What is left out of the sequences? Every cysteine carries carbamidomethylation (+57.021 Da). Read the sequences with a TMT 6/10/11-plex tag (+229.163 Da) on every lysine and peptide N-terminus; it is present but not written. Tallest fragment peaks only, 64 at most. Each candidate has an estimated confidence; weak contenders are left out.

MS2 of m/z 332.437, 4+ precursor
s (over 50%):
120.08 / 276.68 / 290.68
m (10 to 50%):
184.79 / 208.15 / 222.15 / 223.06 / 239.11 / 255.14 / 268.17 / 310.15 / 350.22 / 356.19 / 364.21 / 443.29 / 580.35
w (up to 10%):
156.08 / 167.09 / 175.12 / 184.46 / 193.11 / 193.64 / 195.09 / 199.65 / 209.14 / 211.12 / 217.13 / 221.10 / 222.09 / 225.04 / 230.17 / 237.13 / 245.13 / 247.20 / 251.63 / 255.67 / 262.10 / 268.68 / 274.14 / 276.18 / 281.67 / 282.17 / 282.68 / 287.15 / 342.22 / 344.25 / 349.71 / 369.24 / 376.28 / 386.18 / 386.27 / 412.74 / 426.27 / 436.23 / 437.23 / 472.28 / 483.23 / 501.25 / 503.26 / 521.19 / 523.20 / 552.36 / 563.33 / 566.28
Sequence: RGHFPFTHV (prob. 0.99)
Chemical formula: C60[13C]4H92N17[15N]O13 | Share of listed intensity explained: 51% | Backbone bonds with an ion: 7 of 8 | From protein: Adapter molecule crk (CRK, P46108) | Taxon: Homo sapiens | Residues the ladder does not order: H8-V9
Identified fragments:
120.08: imm(F)
167.09: GH-CO internal
193.64: b1^2
195.09: GH internal
211.12: TH-CO internal
217.13: FP-CO internal
221.10: TH-H2O internal
222.15: b2^2
230.17: tag ion
237.13: y2-H2O
239.11: TH internal
245.13: FP internal
255.14: y2
281.67: b3-H2O^2
282.17: b3-NH3^2
290.68: b3^2
356.19: y3
364.21: b4^2
386.18: FTH internal
386.27: b1
412.74: b5^2
426.27: b2-NH3
443.29: b2
483.23: PFTH internal
503.26: y4
552.36: a3
563.33: b3-NH3
580.35: b3

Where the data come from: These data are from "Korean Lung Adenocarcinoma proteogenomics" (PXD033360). Sampled organism(s): Homo sapiens. Sample details: material: lung tissue; clinical group: never-smoker lung adenocarcinoma without EGFR or ALK alteration; extract: tryptic peptides, high-pH reversed-phase fraction, global proteome; fraction: 12. Digestion was done with trypsin. For these measurements the instrument was Q Exactive and fragmentation was done by HCD.